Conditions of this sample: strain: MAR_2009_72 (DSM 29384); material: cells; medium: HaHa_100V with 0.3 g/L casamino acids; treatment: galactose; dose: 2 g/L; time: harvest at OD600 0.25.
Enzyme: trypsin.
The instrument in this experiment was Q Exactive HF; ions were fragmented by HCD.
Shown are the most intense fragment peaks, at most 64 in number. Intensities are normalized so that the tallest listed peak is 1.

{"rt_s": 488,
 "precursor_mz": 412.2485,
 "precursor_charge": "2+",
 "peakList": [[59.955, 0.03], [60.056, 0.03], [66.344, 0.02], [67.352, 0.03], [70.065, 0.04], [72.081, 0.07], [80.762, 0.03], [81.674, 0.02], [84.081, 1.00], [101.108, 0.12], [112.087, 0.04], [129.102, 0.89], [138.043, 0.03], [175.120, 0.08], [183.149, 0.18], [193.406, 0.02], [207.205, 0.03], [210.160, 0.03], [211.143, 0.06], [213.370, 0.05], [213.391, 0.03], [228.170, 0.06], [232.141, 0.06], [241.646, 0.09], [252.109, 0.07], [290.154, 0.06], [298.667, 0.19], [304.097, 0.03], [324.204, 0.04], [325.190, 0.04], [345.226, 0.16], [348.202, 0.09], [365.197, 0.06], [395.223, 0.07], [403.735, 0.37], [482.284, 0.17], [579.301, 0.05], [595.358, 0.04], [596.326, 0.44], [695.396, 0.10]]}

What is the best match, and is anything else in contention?
- KVNHLGR - very high

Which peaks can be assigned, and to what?
72.081 (immonium V), 84.081 (immonium K-NH3), 101.108 (a(1)), 112.087 (immonium R-NH3), 175.120 (y(1)), 210.160 (b(2)-H2O), 211.143 (b(2)-NH3), 228.170 (b(2)), 232.141 (y(2)), 241.646 (y(4)++), 252.109 (internal-NH), 290.154 (y(5)-NH3++), 298.667 (y(5)++), 324.204 (b(3)-H2O), 325.190 (b(6)++), 345.226 (y(3)), 348.202 (y(6)++), 403.735 (prec-NH3++), 482.284 (y(4)), 579.301 (y(5)-NH3), 596.326 (y(5)), 695.396 (y(6))

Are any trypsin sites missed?
missed=1; after K1.

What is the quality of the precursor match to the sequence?
Calculated m/z: 412.2485; error: 0.0 ppm.